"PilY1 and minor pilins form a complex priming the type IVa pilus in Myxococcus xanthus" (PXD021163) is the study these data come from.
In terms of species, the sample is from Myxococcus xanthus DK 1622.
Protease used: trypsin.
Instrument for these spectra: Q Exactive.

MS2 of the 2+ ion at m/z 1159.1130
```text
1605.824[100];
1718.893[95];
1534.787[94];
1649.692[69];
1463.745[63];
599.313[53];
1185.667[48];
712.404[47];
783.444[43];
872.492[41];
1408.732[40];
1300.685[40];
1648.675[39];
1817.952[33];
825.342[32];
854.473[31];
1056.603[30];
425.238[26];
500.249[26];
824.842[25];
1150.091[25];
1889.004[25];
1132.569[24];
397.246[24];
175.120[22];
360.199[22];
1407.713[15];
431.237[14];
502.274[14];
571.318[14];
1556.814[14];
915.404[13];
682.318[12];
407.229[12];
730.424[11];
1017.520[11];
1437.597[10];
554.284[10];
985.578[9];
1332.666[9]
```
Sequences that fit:
- KDGQAVLAAYDEALGSLLAAANR, probability 0.99
PTMs: none | Theoretical neutral mass: 2316.2074 Da | Precursor mass error: +1.8 ppm | Matched intensity: 73% | Measured neutral mass: 2316.211 Da
Annotation: y1+ 175.120 | y3+ 360.199 | y4+ 431.237 | y5+ 502.274 | y9+ 872.492 | y10+ 985.578 | y11+ 1056.603 | y12+ 1185.667 | y13+ 1300.685 | y14+ 1463.745 | y15+ 1534.787 | y16+ 1605.824 | y17+ 1718.893 | y18+ 1817.952 | y19+ 1889.004 | b5+ 500.249 | b6+ 599.313 | b7+ 712.404 | b8+ 783.444 | b9+ 854.473 | b10+ 1017.520 | b11+ 1132.569 | b13+ 1332.666 | a6+ 571.318 | prec-H2O++ 1150.091